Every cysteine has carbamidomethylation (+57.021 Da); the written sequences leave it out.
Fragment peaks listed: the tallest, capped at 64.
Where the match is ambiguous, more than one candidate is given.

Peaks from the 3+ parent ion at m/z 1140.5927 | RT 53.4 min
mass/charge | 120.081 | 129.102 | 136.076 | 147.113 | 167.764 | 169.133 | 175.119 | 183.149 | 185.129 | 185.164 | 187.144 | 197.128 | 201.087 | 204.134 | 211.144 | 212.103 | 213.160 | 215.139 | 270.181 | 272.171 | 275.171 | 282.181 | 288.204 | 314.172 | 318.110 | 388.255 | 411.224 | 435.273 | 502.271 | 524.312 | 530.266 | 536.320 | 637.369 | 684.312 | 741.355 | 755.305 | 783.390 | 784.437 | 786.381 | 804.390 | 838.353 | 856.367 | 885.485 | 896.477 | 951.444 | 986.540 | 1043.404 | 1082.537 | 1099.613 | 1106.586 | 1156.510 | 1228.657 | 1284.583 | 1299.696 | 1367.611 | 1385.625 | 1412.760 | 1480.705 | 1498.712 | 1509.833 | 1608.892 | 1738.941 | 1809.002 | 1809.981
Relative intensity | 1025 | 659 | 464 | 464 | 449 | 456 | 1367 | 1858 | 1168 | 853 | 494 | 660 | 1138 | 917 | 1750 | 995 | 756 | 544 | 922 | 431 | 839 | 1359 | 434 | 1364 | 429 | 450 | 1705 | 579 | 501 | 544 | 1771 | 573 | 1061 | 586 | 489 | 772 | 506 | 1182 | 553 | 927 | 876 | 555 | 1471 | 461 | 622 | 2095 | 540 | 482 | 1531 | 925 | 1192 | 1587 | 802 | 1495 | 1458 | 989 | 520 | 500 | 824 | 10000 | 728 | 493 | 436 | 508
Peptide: EKGFDQVPVVDESGVILGMVTLGNM(+15.99)LSSLLAGK
Match confidence: 60%
Other possibilities: something else [40%]
What each peak is: [(120.081, "Imm-F"), (129.102, "y1-H2O"), (147.113, "y1"), (204.134, "y2"), (275.171, "y3"), (388.255, "y4"), (786.381, "b7-H2O"), (804.390, "b7"), (1106.586, "y11"), (1299.696, "y26-H2O²⁺")]

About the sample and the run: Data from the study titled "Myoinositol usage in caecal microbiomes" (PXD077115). Origin (species): Gallus gallus. Sample details: material: enrichment culture cell pellet from caecal digesta; treatment: 13C-labelled myo-inositol, 1 mM; dose: 1 mM; time: 8 hour incubation; medium: anaerobic minimal medium, 39 °C. Digest: trypsin. Run on Q Exactive HF, fragmented with HCD.